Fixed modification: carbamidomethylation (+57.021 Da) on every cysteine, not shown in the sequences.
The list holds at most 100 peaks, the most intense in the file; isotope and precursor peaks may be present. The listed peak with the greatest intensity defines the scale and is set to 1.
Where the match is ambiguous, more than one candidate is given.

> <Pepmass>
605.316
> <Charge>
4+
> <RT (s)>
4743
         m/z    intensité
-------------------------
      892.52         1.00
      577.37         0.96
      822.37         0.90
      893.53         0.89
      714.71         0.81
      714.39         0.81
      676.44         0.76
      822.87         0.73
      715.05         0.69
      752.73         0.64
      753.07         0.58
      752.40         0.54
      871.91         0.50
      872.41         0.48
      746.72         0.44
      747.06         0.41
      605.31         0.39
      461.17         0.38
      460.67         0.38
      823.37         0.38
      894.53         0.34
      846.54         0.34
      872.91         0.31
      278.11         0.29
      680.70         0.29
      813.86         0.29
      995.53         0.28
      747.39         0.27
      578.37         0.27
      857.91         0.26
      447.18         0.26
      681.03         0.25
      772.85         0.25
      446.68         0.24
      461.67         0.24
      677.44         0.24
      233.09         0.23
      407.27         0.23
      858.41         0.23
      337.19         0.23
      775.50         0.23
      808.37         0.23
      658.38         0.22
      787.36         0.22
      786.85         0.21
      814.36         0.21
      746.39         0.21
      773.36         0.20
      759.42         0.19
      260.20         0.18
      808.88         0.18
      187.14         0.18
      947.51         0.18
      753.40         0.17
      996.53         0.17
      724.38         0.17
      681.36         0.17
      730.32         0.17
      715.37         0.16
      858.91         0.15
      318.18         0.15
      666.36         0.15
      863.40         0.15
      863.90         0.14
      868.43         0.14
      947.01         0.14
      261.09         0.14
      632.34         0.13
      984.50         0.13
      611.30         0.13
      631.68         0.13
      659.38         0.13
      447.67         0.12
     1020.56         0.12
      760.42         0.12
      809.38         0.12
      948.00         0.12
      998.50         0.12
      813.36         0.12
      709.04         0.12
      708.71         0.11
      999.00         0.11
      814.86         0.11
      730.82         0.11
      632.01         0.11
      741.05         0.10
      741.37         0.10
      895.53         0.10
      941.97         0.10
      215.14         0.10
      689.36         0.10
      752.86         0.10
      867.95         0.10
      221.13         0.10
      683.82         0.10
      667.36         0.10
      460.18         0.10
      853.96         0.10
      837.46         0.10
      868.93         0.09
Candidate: YNTFGEALKQPDGIAVVGIFLK with a calcium ion in place of two protons (+37.947 Da); the site is not settled
Confidence in the match: very likely, 90%
Species: Mus musculus
Peak annotations: 260.20: y2 | 407.27: y3 | 577.37: y5 | 676.44: y6 | 775.50: y7 | 846.54: y8 | 947.01: y18++ | 631.68: y18+++ | 1020.56: y19++ | 680.70: y19+++ | 714.39: y20+++ | 752.40: y21+++ | 278.11: b2 | 730.32: b13++ | 786.85: b14++ | 822.37: b15++ | 871.91: b16++ | 689.36: y13-NH3++ | 261.09: b2-NH3 | 813.36: b15-H2O++ | 813.86: b15-NH3++ | 863.40: b16-NH3++ | 318.18: internal-GIF | 578.37: y5 13C | 632.01: y18+++ 13C | 632.34: y18+++ 13C2 | 677.44: y6 13C | 681.03: y19+++ 13C | 681.36: y19+++ 13C2 | 714.71: y20+++ 13C | 715.05: y20+++ 13C2 | 730.82: b13++ 13C | 752.73: y21+++ 13C | 753.07: y21+++ 13C2 | 753.40: y21+++ 13C3 | 787.36: b14++ 13C | 814.36: b15-NH3++ 13C | 814.86: b15-NH3++ 13C2 | 822.87: b15++ 13C | 823.37: b15++ 13C2 | 863.90: b16-NH3++ 13C | 872.41: b16++ 13C | 872.91: b16++ 13C2 | 947.51: y18++ 13C | 948.00: y18++ 13C2

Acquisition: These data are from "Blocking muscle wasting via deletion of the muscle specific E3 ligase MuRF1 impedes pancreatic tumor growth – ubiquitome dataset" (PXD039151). The sample was prepared from Mus musculus. Experimental condition: material: tibialis anterior muscle (pooled); extract: diGly (K-ε-GG) ubiquitin remnant peptide enrichment. Proteins were cut into peptides with trypsin. Acquisition details: instrument Orbitrap Fusion Lumos, fragmentation HCD.